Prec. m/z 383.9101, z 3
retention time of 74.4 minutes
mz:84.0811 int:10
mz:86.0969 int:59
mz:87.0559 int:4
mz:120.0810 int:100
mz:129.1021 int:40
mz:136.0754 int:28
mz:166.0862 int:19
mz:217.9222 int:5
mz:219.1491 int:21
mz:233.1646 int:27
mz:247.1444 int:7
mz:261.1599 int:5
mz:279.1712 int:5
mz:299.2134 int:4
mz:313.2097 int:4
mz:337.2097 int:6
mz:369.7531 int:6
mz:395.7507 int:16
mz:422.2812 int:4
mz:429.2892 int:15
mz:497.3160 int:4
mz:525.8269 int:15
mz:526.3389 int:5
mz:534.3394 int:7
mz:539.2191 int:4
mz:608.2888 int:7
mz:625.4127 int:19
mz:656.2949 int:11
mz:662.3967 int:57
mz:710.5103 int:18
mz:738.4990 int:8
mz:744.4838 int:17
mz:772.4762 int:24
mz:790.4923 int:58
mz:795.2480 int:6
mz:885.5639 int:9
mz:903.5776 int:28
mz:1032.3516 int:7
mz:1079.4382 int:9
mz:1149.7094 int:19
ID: RQKIVFVIF (99%)
Mods: none | Theoretical neutral mass: 1148.7070 Da | Share of listed intensity explained: 40% | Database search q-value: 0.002 | Protein match: Olfactory receptor 4C11 (OR4C11, Q6IEV9) | Residues: 21-29 | Species: Homo sapiens
Ion assignments:
mz:84.0811 int:10 "immonium K-NH3"
mz:86.0969 int:59 "immonium L/I"
mz:87.0559 int:4 "?"
mz:120.0810 int:100 "immonium F"
mz:129.1021 int:40 "?"
mz:136.0754 int:28 "?"
mz:166.0862 int:19 "y1+"
mz:217.9222 int:5 "?"
mz:219.1491 int:21 "?"
mz:233.1646 int:27 "?"
mz:247.1444 int:7 "?"
mz:261.1599 int:5 "y2-H2O+"
mz:279.1712 int:5 "y2+"
mz:299.2134 int:4 "?"
mz:313.2097 int:4 "b5++"
mz:337.2097 int:6 "?"
mz:369.7531 int:6 "?"
mz:395.7507 int:16 "?"
mz:422.2812 int:4 "?"
mz:429.2892 int:15 "?"
mz:497.3160 int:4 "y8++"
mz:525.8269 int:15 "?"
mz:526.3389 int:5 "b4+"
mz:534.3394 int:7 "?"
mz:539.2191 int:4 "?"
mz:608.2888 int:7 "?"
mz:625.4127 int:19 "b5+"
mz:656.2949 int:11 "?"
mz:662.3967 int:57 "?"
mz:710.5103 int:18 "?"
mz:738.4990 int:8 "?"
mz:744.4838 int:17 "a6+"
mz:772.4762 int:24 "b6+"
mz:790.4923 int:58 "?"
mz:795.2480 int:6 "?"
mz:885.5639 int:9 "?"
mz:903.5776 int:28 "?"
mz:1032.3516 int:7 "?"
mz:1079.4382 int:9 "?"
mz:1149.7094 int:19 "parent+"

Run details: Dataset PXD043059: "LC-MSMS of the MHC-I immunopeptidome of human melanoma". Sample: Homo sapiens. Sample conditions: extract: MHC class I immunoprecipitated peptides. No protease was added before measurement. Note that the instrument was orbitrap.